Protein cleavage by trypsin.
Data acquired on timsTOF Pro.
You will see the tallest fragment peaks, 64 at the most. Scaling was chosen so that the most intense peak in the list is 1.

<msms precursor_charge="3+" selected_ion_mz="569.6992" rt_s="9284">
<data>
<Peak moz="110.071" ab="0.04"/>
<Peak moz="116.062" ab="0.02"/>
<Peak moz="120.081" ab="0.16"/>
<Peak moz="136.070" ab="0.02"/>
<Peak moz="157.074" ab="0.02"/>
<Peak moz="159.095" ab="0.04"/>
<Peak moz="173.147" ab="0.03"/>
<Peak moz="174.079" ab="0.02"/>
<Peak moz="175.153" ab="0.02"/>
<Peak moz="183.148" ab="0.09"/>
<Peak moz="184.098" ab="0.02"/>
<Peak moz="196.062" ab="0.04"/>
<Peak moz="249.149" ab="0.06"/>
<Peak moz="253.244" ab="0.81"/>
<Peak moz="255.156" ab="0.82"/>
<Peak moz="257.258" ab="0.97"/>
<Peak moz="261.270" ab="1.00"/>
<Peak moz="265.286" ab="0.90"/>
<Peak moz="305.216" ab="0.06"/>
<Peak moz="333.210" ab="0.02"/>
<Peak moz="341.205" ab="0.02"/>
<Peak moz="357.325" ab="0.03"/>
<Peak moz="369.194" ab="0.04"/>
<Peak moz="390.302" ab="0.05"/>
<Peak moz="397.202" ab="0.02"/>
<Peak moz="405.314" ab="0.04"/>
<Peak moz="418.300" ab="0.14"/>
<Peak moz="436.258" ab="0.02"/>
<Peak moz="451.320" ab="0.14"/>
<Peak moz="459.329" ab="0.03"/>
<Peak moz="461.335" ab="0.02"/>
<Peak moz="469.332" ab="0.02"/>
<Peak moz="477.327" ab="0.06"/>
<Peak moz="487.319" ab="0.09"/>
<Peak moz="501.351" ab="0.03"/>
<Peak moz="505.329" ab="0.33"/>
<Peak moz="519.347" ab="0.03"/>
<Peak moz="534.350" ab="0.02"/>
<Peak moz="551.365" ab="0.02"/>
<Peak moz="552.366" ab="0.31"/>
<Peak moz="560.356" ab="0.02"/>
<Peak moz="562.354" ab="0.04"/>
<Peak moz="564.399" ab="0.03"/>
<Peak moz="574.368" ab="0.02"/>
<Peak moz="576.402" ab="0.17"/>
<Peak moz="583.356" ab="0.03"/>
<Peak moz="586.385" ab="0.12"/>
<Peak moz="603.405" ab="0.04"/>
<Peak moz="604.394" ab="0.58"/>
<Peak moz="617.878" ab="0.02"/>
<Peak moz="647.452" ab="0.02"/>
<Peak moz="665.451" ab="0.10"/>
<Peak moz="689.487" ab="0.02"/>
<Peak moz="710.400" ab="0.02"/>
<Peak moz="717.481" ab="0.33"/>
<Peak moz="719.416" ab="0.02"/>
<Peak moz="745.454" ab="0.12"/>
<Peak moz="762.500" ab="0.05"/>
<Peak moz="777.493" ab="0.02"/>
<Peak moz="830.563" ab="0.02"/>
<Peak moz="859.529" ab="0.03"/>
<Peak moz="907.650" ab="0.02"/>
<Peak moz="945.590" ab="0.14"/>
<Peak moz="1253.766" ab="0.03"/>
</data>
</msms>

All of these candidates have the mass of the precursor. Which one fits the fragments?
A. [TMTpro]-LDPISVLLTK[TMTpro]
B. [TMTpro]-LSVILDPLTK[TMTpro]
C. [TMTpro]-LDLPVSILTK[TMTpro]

The answer is [TMTpro]-LSVILDPLTK[TMTpro], option B. b and y ions matched to peaks: 4 for A, 10 for B and 4 for C.

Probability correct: 0.99
Assigned peaks: 604.394 (b3), 717.481 (b4), 505.329 (b2), 552.366 (y2), 576.402 (a3), 451.320 (y1), 418.300 (b1), 945.590 (b6), 586.385 (b3-H2O), 665.451 (y3), 487.319 (b2-H2O), 305.216 (tag ion), 390.302 (a1), 762.500 (y4), 859.529 (y5-H2O), 534.350 (y2-H2O), 830.563 (b5), 689.487 (a4)